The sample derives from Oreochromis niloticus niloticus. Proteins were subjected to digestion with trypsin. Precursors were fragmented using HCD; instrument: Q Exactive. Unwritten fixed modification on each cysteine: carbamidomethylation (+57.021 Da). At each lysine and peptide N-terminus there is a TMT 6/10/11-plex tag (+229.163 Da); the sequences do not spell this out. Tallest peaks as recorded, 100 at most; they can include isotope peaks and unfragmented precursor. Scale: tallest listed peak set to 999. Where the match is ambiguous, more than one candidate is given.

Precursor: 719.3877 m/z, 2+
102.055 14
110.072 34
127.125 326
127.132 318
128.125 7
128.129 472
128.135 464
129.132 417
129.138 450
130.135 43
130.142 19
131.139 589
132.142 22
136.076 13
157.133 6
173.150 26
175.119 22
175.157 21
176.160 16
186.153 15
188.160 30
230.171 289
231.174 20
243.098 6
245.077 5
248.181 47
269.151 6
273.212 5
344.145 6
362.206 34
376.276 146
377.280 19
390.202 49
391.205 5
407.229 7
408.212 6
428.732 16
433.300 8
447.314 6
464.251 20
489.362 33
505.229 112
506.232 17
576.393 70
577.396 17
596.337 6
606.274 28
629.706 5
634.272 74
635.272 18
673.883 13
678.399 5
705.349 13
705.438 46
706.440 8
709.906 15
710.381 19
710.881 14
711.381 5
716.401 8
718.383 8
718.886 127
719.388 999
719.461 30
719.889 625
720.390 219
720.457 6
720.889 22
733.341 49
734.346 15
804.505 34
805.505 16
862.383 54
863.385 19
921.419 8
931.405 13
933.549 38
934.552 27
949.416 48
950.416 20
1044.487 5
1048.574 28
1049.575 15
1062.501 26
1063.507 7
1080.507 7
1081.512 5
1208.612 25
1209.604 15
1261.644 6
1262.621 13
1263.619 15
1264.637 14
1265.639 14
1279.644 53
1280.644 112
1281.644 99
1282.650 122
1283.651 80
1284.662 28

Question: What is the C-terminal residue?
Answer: Lysine, i.e. K.

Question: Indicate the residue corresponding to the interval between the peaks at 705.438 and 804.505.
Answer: Taking the difference yields 99.067, in agreement with valine (V), residue mass 99.068.

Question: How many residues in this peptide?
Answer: Residues: 8.

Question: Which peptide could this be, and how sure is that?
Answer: {"CDEVESLK": 0.99}

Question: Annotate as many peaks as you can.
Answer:
376.28  y1
489.36  y2
576.39  y3
705.44  y4
804.51  y5
933.55  y6
1048.57  y7
390.20  b1
505.23  b2
634.27  b3
733.34  b4
862.38  b5
949.42  b6
1062.50  b7
931.41  b6-18
1044.49  b7-18
362.21  a1
606.27  a3
705.35  a4
921.42  a6
710.38  precursor-18(2+)
719.39  precursor(2+)
245.08  internal-DE
344.15  internal-DEV
102.06  Imm-E
230.17  intact tag
127.13  reporter ion
127.13  reporter ion
128.13  reporter ion
128.13  reporter ion
128.14  reporter ion
129.13  reporter ion
129.14  reporter ion
130.14  reporter ion
130.14  reporter ion
131.14  reporter ion
132.14  reporter ion 13C
231.17  intact tag 13C
377.28  y1 13C
391.21  b1 13C
506.23  b2 13C
577.40  y3 13C
635.27  b3 13C
706.44  y4 13C
710.88  precursor-18(2+) 13C
711.38  precursor-18(2+) 13C2
719.89  precursor(2+) 13C
720.39  precursor(2+) 13C2
720.89  precursor(2+) 13C3
734.35  b4 13C
805.51  y5 13C
863.39  b5 13C
934.55  y6 13C
950.42  b6 13C
1049.58  y7 13C
1063.51  b7 13C

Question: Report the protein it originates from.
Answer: Integrin beta (ITGB1, I3J716), residues 75 to 82.

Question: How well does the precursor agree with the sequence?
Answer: Expected m/z 719.3866; deviation +1.5 ppm.

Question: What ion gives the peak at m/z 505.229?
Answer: m/z 505.229 = b2; the first 2 residues (CD), charge 1+.